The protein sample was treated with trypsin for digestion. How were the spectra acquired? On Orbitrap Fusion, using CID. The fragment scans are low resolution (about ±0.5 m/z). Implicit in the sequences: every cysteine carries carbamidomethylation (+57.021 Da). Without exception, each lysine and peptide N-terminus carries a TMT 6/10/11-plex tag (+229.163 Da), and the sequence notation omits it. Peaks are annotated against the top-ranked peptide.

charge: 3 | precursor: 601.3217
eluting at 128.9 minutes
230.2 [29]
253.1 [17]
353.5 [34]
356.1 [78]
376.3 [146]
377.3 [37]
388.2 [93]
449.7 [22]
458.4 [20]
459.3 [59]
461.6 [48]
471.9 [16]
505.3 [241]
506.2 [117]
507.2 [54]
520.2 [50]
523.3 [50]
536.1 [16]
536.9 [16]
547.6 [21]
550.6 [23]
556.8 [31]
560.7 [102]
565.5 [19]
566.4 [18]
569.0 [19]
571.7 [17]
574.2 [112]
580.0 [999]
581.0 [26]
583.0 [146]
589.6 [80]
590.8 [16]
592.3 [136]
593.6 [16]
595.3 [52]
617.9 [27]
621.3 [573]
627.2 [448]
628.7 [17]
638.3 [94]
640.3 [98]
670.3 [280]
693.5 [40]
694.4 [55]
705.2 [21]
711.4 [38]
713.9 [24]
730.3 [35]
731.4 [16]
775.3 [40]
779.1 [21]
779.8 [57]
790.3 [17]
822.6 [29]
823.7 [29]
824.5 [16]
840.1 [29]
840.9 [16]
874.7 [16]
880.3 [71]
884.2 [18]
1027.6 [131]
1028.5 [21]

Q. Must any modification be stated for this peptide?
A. Yes; oxidation on M9.

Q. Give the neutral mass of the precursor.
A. 1800.943 Da, obtained as 3 × (m/z − 1.00728).

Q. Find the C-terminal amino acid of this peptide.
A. That is lysine (K).

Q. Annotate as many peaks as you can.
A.
376.3	y1 +K
523.3	y2 +M(ox)
638.3	y3 +D
775.3	y4 +H
388.2	y4 2+
461.6	y5 2+ +F
730.3	y9 2+
694.4	b4
880.3	b5 +W
1027.6	b6 +F
583.0	b7 2+ +H
640.3	b8 2+ +D
713.9	b9 2+ +M(ox)
621.3	y3-NH3
505.3	y2-H2O or b6-H2O 2+
377.3	y1 13C
1028.5	b6 13C

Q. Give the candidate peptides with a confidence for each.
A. IFGFWFHDM(ox)K
Probability correct: 99%

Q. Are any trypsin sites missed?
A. No site was missed.

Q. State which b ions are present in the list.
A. b4, b5, b6, b7, b8 and b9.

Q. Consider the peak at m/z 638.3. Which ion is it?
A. That's y3 at m/z 638.3, in other words the last 3 residues (DMK), charge 1+.